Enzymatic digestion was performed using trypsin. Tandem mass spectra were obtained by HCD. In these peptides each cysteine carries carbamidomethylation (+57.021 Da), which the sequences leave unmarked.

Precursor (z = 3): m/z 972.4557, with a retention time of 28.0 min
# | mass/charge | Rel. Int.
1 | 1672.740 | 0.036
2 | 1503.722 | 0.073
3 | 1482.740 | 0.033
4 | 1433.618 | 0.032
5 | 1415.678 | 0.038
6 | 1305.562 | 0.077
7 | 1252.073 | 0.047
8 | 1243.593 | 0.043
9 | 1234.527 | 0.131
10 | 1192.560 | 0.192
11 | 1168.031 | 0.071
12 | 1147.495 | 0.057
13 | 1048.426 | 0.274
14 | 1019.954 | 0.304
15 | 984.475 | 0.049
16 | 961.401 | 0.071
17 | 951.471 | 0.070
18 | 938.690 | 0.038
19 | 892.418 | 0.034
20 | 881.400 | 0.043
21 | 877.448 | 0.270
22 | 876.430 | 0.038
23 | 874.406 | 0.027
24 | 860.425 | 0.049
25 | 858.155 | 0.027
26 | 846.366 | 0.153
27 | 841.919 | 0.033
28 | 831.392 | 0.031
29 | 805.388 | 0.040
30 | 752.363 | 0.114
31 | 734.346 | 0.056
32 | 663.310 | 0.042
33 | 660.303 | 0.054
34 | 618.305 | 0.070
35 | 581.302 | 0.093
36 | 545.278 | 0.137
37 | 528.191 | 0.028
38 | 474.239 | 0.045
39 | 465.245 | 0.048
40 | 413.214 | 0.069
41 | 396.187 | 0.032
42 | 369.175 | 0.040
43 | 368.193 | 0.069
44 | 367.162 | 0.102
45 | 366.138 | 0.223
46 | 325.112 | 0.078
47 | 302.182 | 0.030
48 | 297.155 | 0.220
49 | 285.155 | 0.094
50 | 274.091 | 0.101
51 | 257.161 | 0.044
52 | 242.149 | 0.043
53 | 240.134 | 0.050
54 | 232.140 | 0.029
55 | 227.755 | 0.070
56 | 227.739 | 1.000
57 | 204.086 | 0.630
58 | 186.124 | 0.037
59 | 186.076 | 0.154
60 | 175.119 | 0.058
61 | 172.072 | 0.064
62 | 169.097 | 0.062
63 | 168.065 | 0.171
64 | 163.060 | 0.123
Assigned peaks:
* 172.07 = b2
* 175.12 = y1
* 232.14 = y2
* 240.13 = int(APA)
* 257.16 = a3
* 285.16 = b3
* 297.16 = int(QPA)
* 367.16 = int(PPGD)
* 368.19 = int(APAQ)
* 396.19 = b4-NH3
* 413.21 = b4
* 465.25 = int(PAPAQ)
* 474.24 = y6
* 545.28 = y7
* 581.30 = b6
* 660.30 = y8
* 846.37 = y10
* 860.43 = b9-NH3
* 877.45 = b9
* 961.40 = y11
* 1019.95 = y23^2+
* 1048.43 = y12
* 1147.50 = y13
* 1168.03 = y26^2+
* 1234.53 = y14
* 1243.59 = b13
* 1252.07 = y28^2+
* 1305.56 = y15
* 1433.62 = y16
* 1482.74 = b16
* 1672.74 = y19
Assignment: GNLQPAPAQPPGDPAAQASVSN[+0.9840]GEDAGGGAGR
How sure: 0.99
PTMs: deamidation on N22; Molecular formula: C119H187N39O47; Theoretical neutral mass: 2914.3442 Da; Mass error: +0.4 ppm; Intensity explained: 43%; Cleavages seen: 18 of 31; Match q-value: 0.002; Neutral mass: 2914.345 Da